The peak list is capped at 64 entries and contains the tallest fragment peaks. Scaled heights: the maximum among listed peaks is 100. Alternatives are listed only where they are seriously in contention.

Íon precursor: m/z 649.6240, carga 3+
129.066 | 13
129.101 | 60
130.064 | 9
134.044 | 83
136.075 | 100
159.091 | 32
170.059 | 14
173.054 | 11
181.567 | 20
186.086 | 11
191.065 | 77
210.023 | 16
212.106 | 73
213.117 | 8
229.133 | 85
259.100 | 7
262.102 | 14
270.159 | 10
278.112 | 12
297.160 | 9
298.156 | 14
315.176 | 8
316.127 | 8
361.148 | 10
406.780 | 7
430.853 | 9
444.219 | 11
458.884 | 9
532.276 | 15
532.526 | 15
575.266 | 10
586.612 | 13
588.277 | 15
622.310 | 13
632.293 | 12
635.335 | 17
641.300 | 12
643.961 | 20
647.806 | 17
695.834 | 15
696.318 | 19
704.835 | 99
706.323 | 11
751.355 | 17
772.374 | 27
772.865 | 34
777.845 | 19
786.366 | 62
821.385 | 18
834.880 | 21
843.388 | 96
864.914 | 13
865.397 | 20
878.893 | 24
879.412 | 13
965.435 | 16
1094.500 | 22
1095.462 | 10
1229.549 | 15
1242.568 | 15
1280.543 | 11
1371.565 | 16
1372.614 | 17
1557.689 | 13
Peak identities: 134.044 = y1 +D | 191.065 = y2 +G | 262.102 = y3 +A | 315.176 = b2 +KW | 444.219 = b3 +E | 588.277 = b5 +SG | 751.355 = b6 +Y | 865.397 = b7 +N | 647.806 = b11++ | 704.835 = b12++ +N | 786.366 = b13++ +Y | 843.388 = b14++ +N | 878.893 = b15++ +A | 173.054 = y2-H2O | 298.156 = b2-NH3 | 695.834 = b12-H2O++ | 696.318 = b12-NH3++ | 777.845 = b13-NH3++ | 834.880 = b14-NH3++ | 643.961 = parent-NH3+++ | 129.066 = internal AG | 186.086 = internal NA | 278.112 = internal YN | 316.127 = internal WE | 136.075 = immonium Y | 159.091 = immonium W
Interpretation: KWESGYNTRATNYNAGD
Certainty: 0.99
Runners-up: none close
Modified residues: none
Formula: C83H119N25O30
Explained intensity: 54%
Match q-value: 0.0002
Source protein: Lysozyme C (LYZ, P61626)
Neutral mass: 1945.850 Da
Stretches of unproven order: K1-W2, S4-G5, T8-T11

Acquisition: Biological source: Homo sapiens. Experimental condition: material: tear fluid; extract: endogenous peptides (10 kDa filtrate). Data were acquired on peptides that had not been treated with a protease. The peptide ions were fragmented by HCD; the mass spectrometer was Orbitrap Eclipse.